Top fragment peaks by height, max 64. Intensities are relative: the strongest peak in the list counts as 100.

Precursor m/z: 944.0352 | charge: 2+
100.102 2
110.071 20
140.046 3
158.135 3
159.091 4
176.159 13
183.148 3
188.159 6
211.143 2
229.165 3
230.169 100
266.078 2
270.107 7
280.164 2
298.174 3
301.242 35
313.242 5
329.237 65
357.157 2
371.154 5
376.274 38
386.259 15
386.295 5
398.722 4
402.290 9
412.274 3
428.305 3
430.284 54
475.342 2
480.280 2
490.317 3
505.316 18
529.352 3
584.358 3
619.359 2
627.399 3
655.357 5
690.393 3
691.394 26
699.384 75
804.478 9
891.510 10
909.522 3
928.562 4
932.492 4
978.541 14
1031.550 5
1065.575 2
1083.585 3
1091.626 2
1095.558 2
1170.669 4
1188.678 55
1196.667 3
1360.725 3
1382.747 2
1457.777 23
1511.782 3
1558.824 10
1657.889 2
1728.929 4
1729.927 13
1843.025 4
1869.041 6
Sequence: [TMT6plex]-VTPGDPLSSLWEK[TMT6plex]
Est. probability: 99%
Mods: a TMT 6/10/11-plex tag on the N-terminus and a TMT 6/10/11-plex tag on K13; Error: +0.2 ppm; Matched intensity: 80%; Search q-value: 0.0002; Organism: Nematostella vectensis; Precursor neutral mass: 1886.056 Da; Order taken from the database: none
Peak labels: 159.091 W immonium, 183.148 int(PL-CO), 211.143 int(PL), 230.169 intact tag, 270.107 int(PGD), 280.164 int(PLS-H2O), 298.174 int(PLS), 301.242 a1, 329.237 b1, 371.154 int(TPGD), 376.274 y1, 402.290 a2, 412.274 b2-H2O, 430.284 b2, 505.316 y2, 584.358 b4, 691.394 y3, 699.384 b5, 804.478 y4, 891.510 y5, 909.522 b7, 978.541 y6, 1065.575 b9-H2O, 1083.585 b9, 1091.626 y7, 1170.669 y8-H2O, 1188.678 y8, 1196.667 b10, 1360.725 y10, 1382.747 b11, 1457.777 y11, 1511.782 b12, 1558.824 y12

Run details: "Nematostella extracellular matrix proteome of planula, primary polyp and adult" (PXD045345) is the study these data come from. The sample was taken from Nematostella vectensis. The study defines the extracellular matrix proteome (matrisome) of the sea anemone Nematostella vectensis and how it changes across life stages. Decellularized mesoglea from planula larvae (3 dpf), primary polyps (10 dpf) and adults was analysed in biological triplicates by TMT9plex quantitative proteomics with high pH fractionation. Experimental condition: material: decellularized mesoglea (extracellular matrix). The digestion used trypsin. Run on Q Exactive.